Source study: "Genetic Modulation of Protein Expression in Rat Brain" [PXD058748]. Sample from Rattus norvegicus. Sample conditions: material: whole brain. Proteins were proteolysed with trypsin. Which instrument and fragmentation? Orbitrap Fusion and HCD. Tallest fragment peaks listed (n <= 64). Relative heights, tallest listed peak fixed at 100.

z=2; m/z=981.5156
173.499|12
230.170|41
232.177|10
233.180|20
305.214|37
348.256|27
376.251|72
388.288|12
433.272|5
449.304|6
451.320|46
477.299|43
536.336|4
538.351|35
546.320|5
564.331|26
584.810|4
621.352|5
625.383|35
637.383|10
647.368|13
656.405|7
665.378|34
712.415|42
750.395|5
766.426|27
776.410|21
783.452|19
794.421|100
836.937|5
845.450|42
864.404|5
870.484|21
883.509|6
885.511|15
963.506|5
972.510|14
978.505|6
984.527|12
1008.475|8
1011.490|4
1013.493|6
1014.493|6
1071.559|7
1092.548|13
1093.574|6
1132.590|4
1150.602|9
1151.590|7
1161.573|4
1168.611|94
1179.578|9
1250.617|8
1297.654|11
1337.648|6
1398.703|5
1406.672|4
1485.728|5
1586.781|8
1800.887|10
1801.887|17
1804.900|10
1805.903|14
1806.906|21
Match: (tmtpro)-ATSTEPSNSASSSK(tmtpro)
Est. probability: 99%
Cleavages seen: 13 of 13
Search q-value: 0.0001
Precursor neutral mass: 1961.017 Da
Residues whose order the peaks leave open: none
Fragment matches: 305.21 tag ion | 348.26 a1 | 376.25 b1 | 449.30 a2 | 451.32 y1 | 477.30 b2 | 536.34 a3 | 538.35 y2 | 546.32 b3-H2O | 564.33 b3 | 584.81 y9²⁺ | 625.38 y3 | 637.38 a4 | 647.37 b4-H2O | 665.38 b4 | 712.42 y4 | 766.43 y5-NH3 | 776.41 b5-H2O | 783.45 y5 | 794.42 b5 | 870.48 y6 | 972.51 p-H2O²⁺ | 978.51 b7 | 984.53 y7 | 1071.56 y8 | 1092.55 b8 | 1150.60 y9-H2O | 1151.59 y9-NH3 | 1161.57 b9-H2O | 1168.61 y9 | 1179.58 b9 | 1250.62 b10 | 1297.65 y10 | 1337.65 b11 | 1398.70 y11 | 1406.67 b12-H2O | 1485.73 y12 | 1586.78 y13